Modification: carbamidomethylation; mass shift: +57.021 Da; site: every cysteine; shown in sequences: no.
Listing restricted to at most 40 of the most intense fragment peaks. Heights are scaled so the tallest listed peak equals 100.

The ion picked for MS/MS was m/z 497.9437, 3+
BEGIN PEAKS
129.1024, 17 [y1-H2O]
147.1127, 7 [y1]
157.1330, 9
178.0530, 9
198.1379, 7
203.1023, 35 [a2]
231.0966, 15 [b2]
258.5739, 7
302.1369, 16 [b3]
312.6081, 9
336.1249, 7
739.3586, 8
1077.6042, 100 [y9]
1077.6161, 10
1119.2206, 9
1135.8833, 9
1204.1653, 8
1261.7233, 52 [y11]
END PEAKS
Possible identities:
1. TEAIPSKRGEIYK, probability 0.90
Modified residues: none
Elemental formula: C66H110N18O21
Calculated mass: 1490.8093 Da
Matched intensity: 73%
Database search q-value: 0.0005
Species: Flavobacterium johnsoniae
Observed mass: 1490.809 Da
Order taken from the database: T1-E2, P5-Y12

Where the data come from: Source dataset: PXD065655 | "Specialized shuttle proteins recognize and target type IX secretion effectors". Sample origin: Flavobacterium johnsoniae. Sample details: strain: CJ1827 (streptomycin-resistant derivative of ATCC 17061); material: cell lysate; medium: Casitone Yeast Extract (CYE); extract: anti-GFP co-immunoprecipitation after DSSO cross-linking. The protein sample was treated with trypsin for digestion. The instrument in this experiment was Q Exactive Plus. The software merged each recognised isotope cluster into one peak at charge 1.